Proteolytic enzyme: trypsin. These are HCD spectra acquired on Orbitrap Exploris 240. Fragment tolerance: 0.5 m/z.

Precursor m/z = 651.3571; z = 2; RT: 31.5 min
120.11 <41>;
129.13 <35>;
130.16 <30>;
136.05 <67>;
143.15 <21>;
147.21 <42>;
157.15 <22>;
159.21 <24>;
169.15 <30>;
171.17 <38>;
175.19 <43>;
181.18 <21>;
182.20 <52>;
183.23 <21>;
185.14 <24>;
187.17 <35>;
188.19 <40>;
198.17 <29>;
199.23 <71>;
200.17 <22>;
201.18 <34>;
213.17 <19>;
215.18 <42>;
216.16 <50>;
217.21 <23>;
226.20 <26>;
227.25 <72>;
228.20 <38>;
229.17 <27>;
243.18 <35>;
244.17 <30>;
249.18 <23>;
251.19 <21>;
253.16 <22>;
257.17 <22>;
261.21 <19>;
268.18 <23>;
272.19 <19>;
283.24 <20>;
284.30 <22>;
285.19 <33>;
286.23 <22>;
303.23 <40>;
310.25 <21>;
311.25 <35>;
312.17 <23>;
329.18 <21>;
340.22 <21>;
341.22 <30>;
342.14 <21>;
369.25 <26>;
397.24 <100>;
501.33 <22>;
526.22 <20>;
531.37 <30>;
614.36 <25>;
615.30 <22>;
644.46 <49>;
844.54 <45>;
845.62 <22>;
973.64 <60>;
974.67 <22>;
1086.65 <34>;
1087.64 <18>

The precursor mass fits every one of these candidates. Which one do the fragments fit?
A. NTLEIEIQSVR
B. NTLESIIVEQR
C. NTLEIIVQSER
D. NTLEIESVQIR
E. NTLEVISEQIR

NTLESIIVEQR (B).

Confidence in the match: 99%
Identified fragments:
mz,ion
157.15,y1-H2O
175.19,y1
188.19,a2
198.17,b2-H2O
216.16,b2
285.19,y2-H2O
303.23,y2
311.25,b3-H2O
329.18,b3
531.37,y4
644.46,y5
844.54,y7
845.62,y7 13C
973.64,y8
974.67,y8 13C
1086.65,y9
1087.64,y9 13C